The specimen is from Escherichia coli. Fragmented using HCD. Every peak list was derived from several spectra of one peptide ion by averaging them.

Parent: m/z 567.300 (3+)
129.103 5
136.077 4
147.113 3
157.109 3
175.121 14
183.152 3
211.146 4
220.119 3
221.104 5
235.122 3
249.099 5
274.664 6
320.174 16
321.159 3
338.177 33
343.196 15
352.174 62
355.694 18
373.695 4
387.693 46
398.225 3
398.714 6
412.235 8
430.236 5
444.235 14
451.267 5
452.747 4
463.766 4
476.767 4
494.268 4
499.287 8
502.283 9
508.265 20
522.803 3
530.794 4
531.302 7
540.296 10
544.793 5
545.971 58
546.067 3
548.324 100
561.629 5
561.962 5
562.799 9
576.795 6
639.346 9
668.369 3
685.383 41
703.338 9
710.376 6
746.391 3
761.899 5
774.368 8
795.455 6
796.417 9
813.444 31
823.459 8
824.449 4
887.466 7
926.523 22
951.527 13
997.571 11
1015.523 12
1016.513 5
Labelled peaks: 548.324 = y4 | 352.174 = b5^2 | 545.971 = parent-64^3 | 387.693 = b6^2 | 685.383 = y5 | 813.444 = y6 | 926.523 = y7 | 508.265 = b8^2 | 320.174 = y2-18 | 343.196 = y5^2 | 444.235 = b7^2 | 175.121 = y1 | 951.527 = b8-64 | 1015.523 = b8 | 997.571 = y8 | 703.338 = b5 | 502.283 = b4-64 | 639.346 = b5-64 | 796.417 = y6-17 | 823.459 = b7-64 | 499.287 = y8^2 | 887.466 = b7 | 531.302 = y4-17 | 576.795 = b9^2 | 398.714 = y6-17^2 | 710.376 = b6-64 | 274.664 = y4^2 | 1016.513 = b8 M+1 | 561.962 = parent-17^3 M+1 | 451.267 = y3 | 561.629 = parent-17^3 | 211.146 = int(PL) | 136.077 = immonium Y | 463.766 = y7^2 | 824.449 = b7-64 M+1 | 321.159 = y2-17 | 157.109 = y1-18 | 183.152 = int(PL-28) | 235.122 = int(HP)
Candidate: RM[Oxidation]VYHALQHPLYR (99%)
Modifications: oxidation on M2 | Molecular formula: C77H118N24O18S | Monoisotopic mass: 1698.8777 Da | Organism: Escherichia coli | Residues whose order the peaks leave open: R1-H5, L11-Y12